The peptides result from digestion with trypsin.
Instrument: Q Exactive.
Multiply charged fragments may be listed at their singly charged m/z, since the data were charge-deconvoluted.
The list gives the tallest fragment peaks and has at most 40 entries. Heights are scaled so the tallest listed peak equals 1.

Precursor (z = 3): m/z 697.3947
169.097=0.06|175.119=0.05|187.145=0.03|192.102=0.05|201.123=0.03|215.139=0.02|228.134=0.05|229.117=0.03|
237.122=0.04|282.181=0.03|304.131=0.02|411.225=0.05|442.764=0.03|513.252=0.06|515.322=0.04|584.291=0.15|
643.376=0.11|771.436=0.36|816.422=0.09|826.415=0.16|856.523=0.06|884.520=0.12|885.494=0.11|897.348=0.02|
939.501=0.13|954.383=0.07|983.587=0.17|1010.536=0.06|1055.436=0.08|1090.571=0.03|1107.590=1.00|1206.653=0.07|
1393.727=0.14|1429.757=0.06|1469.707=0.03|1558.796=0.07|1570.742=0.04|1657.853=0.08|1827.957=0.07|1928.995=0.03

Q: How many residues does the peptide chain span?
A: Residues: 19.

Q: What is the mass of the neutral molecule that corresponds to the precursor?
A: 2089.162 Da, i.e. (m/z − 1.00728) × 3.

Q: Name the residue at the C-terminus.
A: R, arginine.

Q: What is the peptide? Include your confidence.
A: KISSVQQIVPALELANSHR
Assignment confidence: high, 99%
Not ruled out: n/a

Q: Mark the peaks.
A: y10 = 1107.59 | b7 = 771.44 | b9 = 983.59 | y7 = 826.42 | y5 = 584.29 | y8 = 939.50 | b8 = 884.52 | b6 = 643.38 | y11 = 1206.65 | int(PA) = 169.10 | y9 = 1010.54 | a8 = 856.52 | y4 = 513.25 | y1 = 175.12 | int(VQ) = 228.13 | int(PALE) = 411.23 | b5 = 515.32 | int(PAL) = 282.18 | y10-17 = 1090.57 | b8^2 = 442.76 | int(IS) = 201.12

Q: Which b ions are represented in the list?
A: b5, b6, b7, b8 and b9.

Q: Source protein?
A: Heat shock protein 60 (NEMVEDRAFT_v1g178049, A7RHS7), residues 260 to 278.